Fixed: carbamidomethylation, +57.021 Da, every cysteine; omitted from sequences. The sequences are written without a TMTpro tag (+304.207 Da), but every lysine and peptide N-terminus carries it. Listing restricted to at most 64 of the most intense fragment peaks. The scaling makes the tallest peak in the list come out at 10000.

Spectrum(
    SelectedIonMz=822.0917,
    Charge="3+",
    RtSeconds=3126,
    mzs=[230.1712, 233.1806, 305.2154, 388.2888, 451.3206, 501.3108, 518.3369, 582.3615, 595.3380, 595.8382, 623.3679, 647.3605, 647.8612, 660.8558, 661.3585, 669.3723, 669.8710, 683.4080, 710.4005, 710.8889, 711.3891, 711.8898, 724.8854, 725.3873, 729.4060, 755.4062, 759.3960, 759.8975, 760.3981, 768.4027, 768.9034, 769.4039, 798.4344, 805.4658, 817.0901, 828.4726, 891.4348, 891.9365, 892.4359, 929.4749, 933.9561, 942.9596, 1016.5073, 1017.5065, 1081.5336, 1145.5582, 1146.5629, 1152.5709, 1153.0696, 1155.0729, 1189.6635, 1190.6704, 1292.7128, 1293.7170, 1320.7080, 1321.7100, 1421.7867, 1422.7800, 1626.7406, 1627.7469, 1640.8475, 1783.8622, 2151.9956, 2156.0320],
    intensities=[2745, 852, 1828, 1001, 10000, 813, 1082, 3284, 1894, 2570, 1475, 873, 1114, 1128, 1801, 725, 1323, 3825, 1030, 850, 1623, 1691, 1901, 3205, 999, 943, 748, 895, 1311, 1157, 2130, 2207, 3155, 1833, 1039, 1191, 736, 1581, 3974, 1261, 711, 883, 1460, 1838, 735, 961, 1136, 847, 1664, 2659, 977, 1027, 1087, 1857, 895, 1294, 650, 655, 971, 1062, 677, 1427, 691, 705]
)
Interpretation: GRPMVISSGMQSMDTMK
Chance of being right: 99%
Calculated monoisotopic mass: 2463.2603 Da
Share of listed intensity explained: 57%
Bond coverage: 9 of 16
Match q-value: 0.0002
Taxon: Homo sapiens
Neutral mass: 2463.253 Da
Explained peaks:
305.22,tag ion
451.32,y1
501.31,b2-NH3
518.34,b2
582.36,y2
595.34,b9^2+
595.84,b9^2+ M+1
660.86,b10^2+
661.36,b10^2+ M+1
683.41,y3
724.89,b11^2+
725.39,b11^2+ M+1
729.41,b4-NH3
759.40,b12-H2O^2+
759.90,b12-H2O^2+ M+1
760.40,b12-H2O^2+ M+2
768.40,b12^2+
768.90,b12^2+ M+1
769.40,b12^2+ M+2
798.43,y4
828.47,b5-NH3
891.43,b14^2+
929.47,y5
1016.51,y6
1017.51,y6 M+1
1189.66,b9
1190.67,b9 M+1
1292.71,a10
1320.71,b10
1321.71,b10 M+1

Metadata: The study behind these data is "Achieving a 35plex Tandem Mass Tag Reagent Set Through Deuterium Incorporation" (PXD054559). Sample species: Homo sapiens. Recorded for this sample: material: cells. Protein digestion was performed with trypsin. The fragmentation method was HCD.